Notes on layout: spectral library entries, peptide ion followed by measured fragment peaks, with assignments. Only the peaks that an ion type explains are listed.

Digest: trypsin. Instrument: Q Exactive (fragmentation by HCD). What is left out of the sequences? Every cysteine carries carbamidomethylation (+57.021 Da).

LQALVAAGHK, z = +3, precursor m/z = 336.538
101.071 17 Imm-Q
101.108 6 Imm-K
110.072 53 Imm-H
129.103 95 y1-H2O
130.087 55 y1-NH3
147.113 90 y1
200.104 4 int AAG
225.122 6 b2-NH3
242.151 51 b2
266.126 17 int AGH
266.161 13 y2-H2O
284.172 16 y2
291.670 4 y6++
295.178 7 b3-H2O
296.162 11 b3-NH3
313.187 97 b3
323.185 4 y3-H2O
341.192 32 y3
398.275 14 a4
412.230 56 y4
426.272 25 b4
483.267 100 y5
582.337 45 y6
695.421 11 y7
Estimated confidence: 0.99

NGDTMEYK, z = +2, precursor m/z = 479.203
101.108 6 Imm-K
102.056 20 Imm-E
104.053 7 Imm-M
129.103 100 y1-H2O
130.087 38 y1-NH3
136.076 17 Imm-Y
144.077 8 a2
147.113 69 y1
155.046 4 b2-NH3
172.072 13 b2
270.073 4 b3-NH3
292.166 6 y2-H2O
310.177 47 y2
362.139 6 int TME
421.210 12 y3-H2O
439.217 13 y3
570.254 16 y4
671.307 23 y5
786.339 11 y6
843.353 18 y7
Estimated confidence: 0.99